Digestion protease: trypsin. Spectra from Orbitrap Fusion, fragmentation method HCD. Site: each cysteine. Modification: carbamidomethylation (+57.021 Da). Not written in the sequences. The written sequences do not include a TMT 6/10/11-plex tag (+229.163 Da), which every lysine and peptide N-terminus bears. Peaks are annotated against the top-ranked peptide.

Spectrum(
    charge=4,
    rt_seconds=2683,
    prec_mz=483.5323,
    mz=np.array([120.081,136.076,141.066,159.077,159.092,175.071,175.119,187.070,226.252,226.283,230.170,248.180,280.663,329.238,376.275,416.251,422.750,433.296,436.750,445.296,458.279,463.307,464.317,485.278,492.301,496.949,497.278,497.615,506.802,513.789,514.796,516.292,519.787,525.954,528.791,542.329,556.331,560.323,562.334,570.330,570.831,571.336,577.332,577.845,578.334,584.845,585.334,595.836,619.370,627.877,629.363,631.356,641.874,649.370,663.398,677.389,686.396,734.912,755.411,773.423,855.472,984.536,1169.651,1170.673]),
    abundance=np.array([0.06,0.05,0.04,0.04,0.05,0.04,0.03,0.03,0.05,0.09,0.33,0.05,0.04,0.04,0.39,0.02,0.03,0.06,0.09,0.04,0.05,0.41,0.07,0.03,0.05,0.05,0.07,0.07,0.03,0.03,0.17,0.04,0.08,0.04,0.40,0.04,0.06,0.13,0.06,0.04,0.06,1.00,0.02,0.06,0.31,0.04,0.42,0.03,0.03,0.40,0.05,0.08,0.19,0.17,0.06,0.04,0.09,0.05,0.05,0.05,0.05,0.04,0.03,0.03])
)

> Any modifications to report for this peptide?
No modifications to list.

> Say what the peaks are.
int AD-CO 159.077
imm(W) 159.092
int AD 187.070
intact tag 230.170
y3-H2O++ 280.663
y1 376.275
b1 416.251
b5++ 436.750
y2-H2O 445.296
y2 463.307
b6++ 485.278
b7-H2O++ 519.787
b7++ 528.791
y3-H2O 560.323
y3 578.334
b8++ 585.334
b3 629.363
y4-H2O 631.356
b9++ 641.874
y4 649.370
b10++ 677.389
b11++ 734.912
b5-NH3 855.472
b8 1169.651

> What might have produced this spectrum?
WNVSRPSLLADSK
Estimated confidence: 99%

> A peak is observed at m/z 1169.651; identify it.
The signal at m/z 1169.651 is annotated b8: the first 8 residues (WNVSRPSL), charge 1+.

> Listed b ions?
b1, b3, b5, b6, b7, b8, b9, b10 and b11.

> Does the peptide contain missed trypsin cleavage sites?
There are none.

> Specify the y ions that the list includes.
y1, y2, y3 and y4.